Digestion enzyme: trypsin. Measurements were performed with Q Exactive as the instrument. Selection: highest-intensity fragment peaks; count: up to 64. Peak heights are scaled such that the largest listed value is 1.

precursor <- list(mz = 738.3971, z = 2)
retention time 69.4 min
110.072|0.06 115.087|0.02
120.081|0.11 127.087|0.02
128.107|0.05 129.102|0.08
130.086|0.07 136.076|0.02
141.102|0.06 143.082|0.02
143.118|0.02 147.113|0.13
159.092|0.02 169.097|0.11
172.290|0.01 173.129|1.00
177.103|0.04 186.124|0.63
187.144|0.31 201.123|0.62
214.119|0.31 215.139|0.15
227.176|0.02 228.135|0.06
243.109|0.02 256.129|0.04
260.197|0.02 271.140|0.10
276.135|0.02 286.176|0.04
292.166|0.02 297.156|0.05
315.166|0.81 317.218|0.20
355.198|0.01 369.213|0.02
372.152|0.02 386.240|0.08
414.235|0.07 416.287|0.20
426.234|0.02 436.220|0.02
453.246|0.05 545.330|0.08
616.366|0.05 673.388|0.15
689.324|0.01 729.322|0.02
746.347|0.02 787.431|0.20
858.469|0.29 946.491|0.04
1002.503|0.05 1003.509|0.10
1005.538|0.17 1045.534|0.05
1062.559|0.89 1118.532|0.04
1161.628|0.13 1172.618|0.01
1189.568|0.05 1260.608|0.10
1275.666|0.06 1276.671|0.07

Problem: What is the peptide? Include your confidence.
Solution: SINVGFANGAEVGLK (confidence 99%)

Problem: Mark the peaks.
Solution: 173.13 -> a2, 1062.56 -> y11, 315.17 -> b3, 186.12 -> internal NV-CO, 201.12 -> b2, 214.12 -> internal NV, 858.47 -> y9, 787.43 -> y8, 416.29 -> y4, 317.22 -> y3, 1005.54 -> y10, 673.39 -> y7, 147.11 -> y1, 1161.63 -> y12, 120.08 -> F immonium, 271.14 -> internal NVG, 545.33 -> y5, 129.10 -> y1-H2O, 386.24 -> a4, 414.24 -> b4, 130.09 -> y1-NH3, 1276.67 -> y13 M+1, 1275.67 -> y13, 228.14 -> internal IN, 1045.53 -> y11-NH3, 297.16 -> b3-H2O, 616.37 -> y6, 453.25 -> b5-H2O, 243.11 -> internal ANG, 260.20 -> y2, 372.15 -> internal NGAE, 276.14 -> internal GFA